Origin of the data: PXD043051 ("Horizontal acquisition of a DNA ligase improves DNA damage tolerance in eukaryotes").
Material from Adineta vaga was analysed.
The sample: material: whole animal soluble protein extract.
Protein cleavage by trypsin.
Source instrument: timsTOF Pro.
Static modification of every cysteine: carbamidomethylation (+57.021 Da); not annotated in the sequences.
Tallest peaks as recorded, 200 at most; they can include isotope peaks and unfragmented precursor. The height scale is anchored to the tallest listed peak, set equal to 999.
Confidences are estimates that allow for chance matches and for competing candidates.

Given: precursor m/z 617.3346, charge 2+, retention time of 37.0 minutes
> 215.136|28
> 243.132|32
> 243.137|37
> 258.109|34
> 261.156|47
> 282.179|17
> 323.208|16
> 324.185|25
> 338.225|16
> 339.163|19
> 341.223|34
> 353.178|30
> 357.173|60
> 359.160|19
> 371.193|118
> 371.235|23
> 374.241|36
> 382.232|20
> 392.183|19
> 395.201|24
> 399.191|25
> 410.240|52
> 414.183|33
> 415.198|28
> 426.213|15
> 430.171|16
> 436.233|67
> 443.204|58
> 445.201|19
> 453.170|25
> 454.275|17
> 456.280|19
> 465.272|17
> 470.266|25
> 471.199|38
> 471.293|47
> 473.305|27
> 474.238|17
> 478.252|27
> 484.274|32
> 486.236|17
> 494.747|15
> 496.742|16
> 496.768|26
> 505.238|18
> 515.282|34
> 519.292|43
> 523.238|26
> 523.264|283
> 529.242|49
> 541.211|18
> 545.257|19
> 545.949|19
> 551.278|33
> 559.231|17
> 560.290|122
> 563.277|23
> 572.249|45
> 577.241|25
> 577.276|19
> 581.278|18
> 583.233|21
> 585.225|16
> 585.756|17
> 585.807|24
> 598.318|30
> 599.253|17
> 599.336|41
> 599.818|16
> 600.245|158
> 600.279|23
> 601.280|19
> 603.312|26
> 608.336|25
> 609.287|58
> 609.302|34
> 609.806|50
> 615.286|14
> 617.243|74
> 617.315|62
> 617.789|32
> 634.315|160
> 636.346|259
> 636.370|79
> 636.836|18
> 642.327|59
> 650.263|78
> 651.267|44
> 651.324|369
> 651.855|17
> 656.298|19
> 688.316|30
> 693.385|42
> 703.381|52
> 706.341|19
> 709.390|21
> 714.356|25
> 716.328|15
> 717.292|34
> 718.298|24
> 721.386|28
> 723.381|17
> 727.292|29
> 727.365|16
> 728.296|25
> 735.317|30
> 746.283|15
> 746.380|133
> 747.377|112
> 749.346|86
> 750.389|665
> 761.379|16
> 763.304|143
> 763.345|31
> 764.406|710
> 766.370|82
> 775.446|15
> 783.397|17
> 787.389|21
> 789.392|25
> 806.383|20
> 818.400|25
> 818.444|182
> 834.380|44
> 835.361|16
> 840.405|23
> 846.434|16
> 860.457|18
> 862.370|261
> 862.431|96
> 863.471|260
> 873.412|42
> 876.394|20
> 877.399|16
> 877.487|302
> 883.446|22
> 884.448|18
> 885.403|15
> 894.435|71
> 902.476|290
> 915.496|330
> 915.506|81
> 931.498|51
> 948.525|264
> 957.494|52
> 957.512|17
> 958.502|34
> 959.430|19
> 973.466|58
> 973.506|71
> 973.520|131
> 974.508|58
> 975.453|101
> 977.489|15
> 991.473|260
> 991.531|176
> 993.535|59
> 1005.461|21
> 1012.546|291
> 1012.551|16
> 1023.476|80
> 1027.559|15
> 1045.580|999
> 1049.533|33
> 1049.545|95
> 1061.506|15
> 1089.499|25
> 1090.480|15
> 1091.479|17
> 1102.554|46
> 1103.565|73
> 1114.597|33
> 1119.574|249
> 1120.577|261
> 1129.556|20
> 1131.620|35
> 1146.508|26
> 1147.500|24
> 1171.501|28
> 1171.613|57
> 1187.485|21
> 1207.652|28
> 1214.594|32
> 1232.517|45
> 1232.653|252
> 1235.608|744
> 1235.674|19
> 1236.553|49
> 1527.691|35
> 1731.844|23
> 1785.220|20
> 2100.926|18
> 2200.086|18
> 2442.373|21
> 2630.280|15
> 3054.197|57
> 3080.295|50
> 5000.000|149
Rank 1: IEQIVQSNFR [0.99]
Chemical formula: C54H88N16O17
Calculated mass: 1232.6513 Da
Error: +2.7 ppm
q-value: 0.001
Observed mass: 1232.655 Da
Assignments: 750.389 y6+, 651.324 y5+, 523.264 y4+, 1120.577 y9+, 863.471 y7+, 991.531 y8+, 973.520 y8-H2O+, 371.193 b3+, 1103.565 y9-NH3+, 436.233 y3+, 1102.554 y9-H2O+, 693.385 b6-H2O+, 243.132 b2+, 484.274 b4+, 353.178 b3-H2O+, 215.136 a2+, 608.336 p-H2O++, 456.280 a4+, 846.434 y7-NH3+
Probable co-eluting peptide: DAFHEYVINK, 2+, precursor 618.31. Ions: 261.156 y2+, 374.241 y3+, 471.199 b4+, 473.305 y4+, 600.245 b5+, 636.370 y5+, 763.304 b6+, 862.370 b7+, 902.476 y7+, 975.453 b8+, 1049.545 y8+, 1089.499 b9+